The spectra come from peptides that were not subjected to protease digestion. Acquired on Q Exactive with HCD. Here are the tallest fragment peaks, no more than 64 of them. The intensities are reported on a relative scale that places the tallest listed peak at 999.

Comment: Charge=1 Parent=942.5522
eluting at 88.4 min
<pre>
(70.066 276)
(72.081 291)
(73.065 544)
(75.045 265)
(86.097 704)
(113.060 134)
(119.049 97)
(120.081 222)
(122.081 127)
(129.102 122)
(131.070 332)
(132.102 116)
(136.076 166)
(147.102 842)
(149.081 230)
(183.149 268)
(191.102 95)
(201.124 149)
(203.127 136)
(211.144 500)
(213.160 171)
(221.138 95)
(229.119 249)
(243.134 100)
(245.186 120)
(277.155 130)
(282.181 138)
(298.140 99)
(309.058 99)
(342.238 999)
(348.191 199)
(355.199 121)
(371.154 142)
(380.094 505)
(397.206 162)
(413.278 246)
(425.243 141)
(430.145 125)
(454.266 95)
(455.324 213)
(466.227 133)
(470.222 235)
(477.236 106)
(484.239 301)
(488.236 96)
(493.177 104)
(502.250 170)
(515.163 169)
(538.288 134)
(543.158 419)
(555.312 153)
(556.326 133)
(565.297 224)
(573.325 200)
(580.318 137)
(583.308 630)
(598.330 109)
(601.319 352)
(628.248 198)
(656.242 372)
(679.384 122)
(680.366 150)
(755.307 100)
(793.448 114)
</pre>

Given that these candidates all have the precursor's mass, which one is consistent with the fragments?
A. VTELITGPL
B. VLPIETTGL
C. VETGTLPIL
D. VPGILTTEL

C, which is VETGTLPIL. b and y ions matched in the spectrum: 3 for A, 2 for B, 7 for C and 1 for D.

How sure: near certain, 99%
Annotation: y(3) at 342.238; imm. L/I at 86.097; b(6)-H2O at 583.308; b(6) at 601.319; imm. V at 72.081; imm. P at 70.066; b(2) at 229.119; b(5)-H2O at 470.222; y(4) at 455.324; a(6) at 573.325; b(7)-H2O at 680.366; a(2) at 201.124; y(2) at 245.186; y(1) at 132.102; b(8)-H2O at 793.448; b(5) at 488.236